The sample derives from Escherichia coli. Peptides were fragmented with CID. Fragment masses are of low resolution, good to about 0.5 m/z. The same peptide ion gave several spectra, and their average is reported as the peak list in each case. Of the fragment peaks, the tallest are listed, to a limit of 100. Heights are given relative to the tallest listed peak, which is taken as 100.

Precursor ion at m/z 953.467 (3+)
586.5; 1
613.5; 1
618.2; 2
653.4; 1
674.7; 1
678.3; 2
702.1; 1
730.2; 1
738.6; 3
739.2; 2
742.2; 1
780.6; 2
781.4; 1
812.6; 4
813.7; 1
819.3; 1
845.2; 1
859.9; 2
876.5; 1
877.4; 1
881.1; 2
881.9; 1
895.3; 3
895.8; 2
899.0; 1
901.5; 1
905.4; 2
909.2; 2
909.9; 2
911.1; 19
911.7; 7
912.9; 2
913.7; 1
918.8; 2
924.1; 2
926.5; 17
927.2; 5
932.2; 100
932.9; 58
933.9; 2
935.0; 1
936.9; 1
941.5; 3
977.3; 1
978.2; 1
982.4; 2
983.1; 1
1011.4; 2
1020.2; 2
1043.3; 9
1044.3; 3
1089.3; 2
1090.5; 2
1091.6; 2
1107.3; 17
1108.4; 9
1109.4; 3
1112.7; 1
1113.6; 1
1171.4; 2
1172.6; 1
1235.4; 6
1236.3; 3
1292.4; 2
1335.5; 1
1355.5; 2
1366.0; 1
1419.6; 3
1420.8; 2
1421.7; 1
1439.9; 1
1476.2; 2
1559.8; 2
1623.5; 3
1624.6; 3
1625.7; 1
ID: NM(+15.99)FIRPSDEELAGFKPDFIVM(+15.99)NGAK
Chance of being right: 99%
Modifications: oxidation on M2 and oxidation on M21
Elemental formula: C127H196N32O39S2
Monoisotopic mass: 2857.3779 Da
Backbone bonds with an ion: 7 of 24
Stretches of unproven order: N1-D8, E9-A12, P16-D17, F18-N22, G23-K25
Fragment annotation: b13^2 = 738.6; y8 = 895.3; y17-H2O^2 = 932.2; y17^2 = 941.5; b17^2 = 982.4; y10 = 1107.3; y10 M+1 = 1108.4; b22^2 = 1292.4; b12 = 1419.6; b14 = 1623.5; b14 M+1 = 1624.6